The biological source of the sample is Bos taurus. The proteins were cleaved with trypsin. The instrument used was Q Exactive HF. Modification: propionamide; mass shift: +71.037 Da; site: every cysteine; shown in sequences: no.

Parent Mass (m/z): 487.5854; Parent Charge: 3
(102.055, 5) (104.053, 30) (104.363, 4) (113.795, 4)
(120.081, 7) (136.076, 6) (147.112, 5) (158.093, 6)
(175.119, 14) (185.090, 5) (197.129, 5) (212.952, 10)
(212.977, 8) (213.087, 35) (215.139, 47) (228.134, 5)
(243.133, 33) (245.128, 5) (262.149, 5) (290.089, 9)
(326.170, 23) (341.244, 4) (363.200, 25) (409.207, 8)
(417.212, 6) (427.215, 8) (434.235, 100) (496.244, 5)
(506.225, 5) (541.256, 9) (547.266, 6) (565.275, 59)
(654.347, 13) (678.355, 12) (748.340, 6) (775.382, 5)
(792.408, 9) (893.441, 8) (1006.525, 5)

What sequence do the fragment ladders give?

Taking the precursor at m/z 487.5854 with its charge of 3+, we get a neutral mass of 1459.734 Da.

y series read C-terminus first; origin at water plus a proton (19.018):
y1 175.119: +156.101 = R
y2 262.149: +87.030 = S
y3 363.200: +101.051 = T
y4 434.235: +71.035 = A
y5 565.275: +131.040 = M
y6 678.355: +113.080 = L/I
y7 792.408: +114.053 = N
y8 893.441: +101.033 = T
y9 1006.525: +113.084 = L/I
From the final y ion to the whole peptide (MH+): 454.22 = residues not identified by this step

The steps fix [454.22 Da]LTNLMATSR, where a mass stands for residues that they leave open. L stands for leucine or isoleucine, which have the same mass.

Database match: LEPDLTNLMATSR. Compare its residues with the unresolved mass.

Gap 454.22 -> LEPD (454.206)
Total: 1459.734 Da calculated, 1459.734 Da from the precursor.

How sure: firm
Assignments: 102.055: imm. E | 104.053: imm. M | 158.093: y1-NH3 | 175.119: y1 | 185.090: PD-CO internal | 213.087: PD internal | 215.139: a2 | 228.134: NL internal | 243.133: b2 | 245.128: y2-NH3 | 262.149: y2 | 326.170: PDL internal | 363.200: y3 | 417.212: y4-NH3 | 427.215: PDLT internal | 434.235: y4 | 541.256: PDLTN internal | 547.266: y5-H2O | 565.275: y5 | 654.347: PDLTNL internal | 678.355: y6 | 775.382: y7-NH3 | 792.408: y7 | 893.441: y8 | 1006.525: y9